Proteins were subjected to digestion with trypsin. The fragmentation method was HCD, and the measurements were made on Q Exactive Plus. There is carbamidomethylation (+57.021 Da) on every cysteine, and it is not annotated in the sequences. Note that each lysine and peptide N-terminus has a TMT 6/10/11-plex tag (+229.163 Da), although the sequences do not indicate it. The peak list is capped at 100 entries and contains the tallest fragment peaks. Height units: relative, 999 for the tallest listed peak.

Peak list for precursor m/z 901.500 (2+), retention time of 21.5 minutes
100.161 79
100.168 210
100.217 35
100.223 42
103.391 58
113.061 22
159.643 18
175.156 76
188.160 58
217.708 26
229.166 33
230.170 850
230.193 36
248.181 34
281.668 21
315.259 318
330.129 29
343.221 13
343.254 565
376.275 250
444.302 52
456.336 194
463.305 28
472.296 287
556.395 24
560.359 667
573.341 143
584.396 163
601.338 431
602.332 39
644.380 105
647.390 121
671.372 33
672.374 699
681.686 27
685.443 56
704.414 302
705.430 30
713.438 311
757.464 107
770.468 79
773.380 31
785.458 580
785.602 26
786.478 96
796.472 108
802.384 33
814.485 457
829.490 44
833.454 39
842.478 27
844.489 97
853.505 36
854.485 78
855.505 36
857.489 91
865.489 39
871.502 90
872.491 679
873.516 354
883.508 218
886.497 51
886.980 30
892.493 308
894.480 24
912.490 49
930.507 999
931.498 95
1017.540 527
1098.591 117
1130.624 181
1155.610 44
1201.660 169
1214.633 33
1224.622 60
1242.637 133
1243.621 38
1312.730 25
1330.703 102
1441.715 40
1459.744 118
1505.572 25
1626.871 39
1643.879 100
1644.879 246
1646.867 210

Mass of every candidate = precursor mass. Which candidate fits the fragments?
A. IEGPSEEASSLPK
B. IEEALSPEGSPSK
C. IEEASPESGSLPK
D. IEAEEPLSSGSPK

B

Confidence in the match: 99%
Matched peaks: 376.275 y1, 463.305 y2, 560.359 y3, 647.390 y4, 704.414 y5, 833.454 y6, 930.507 y7, 1017.540 y8, 1130.624 y9, 1201.660 y10, 1330.703 y11, 1459.744 y12, 343.254 b1, 472.296 b2, 601.338 b3, 672.374 b4, 785.458 b5, 872.491 b6, 1098.591 b8, 1155.610 b9, 1242.637 b10, 912.490 y7-H2O, 854.485 b6-H2O, 1224.622 b10-H2O, 315.259 a1, 444.302 a2, 573.341 a3, 644.380 a4, 757.464 a5, 892.493 parent-H2O++, 330.129 internal EEA, 230.170 cleaved tag